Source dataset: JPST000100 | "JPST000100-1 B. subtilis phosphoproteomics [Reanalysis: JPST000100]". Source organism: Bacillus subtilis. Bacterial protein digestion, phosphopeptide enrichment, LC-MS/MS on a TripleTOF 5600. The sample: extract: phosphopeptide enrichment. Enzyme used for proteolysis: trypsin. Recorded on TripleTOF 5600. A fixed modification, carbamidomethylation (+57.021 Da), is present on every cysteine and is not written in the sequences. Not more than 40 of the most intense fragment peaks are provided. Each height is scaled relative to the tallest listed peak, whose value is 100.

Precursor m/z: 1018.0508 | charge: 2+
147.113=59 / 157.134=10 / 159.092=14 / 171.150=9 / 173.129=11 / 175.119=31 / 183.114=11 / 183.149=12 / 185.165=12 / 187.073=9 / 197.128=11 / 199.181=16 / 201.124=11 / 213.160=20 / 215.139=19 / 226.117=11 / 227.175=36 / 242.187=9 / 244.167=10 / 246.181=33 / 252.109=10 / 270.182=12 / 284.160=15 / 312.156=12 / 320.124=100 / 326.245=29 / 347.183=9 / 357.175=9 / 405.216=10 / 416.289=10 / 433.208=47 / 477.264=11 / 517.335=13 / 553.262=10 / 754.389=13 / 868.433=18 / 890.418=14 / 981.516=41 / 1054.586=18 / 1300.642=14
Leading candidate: DGFLLAHNISSYSLTAVVK (0.99)
Mods: none
Molecular formula: C93H147N23O28
Theoretical neutral mass: 2034.0786 Da
Explained intensity: 67%
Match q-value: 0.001
Precursor neutral mass: 2034.087 Da
Order taken from the database: D1-F3, L5-H7, S10-L14, A16-V17
Peak annotations: 320.124 is b3; 147.113 is y1; 433.208 is b4; 981.516 is b9; 227.175 is int. LL; 246.181 is y2; 215.139 is int. LT; 1054.586 is y10; 868.433 is b8; 199.181 is int. LL-CO; 1300.642 is b12-H2O; 517.335 is y5; 754.389 is b7; 270.182 is int. AVV; 183.114 is int. IS-H2O; 201.124 is int. IS; 197.128 is int. LT-H2O; 173.129 is int. IS-CO; 416.289 is y4; 252.109 is int. HN; 405.216 is a4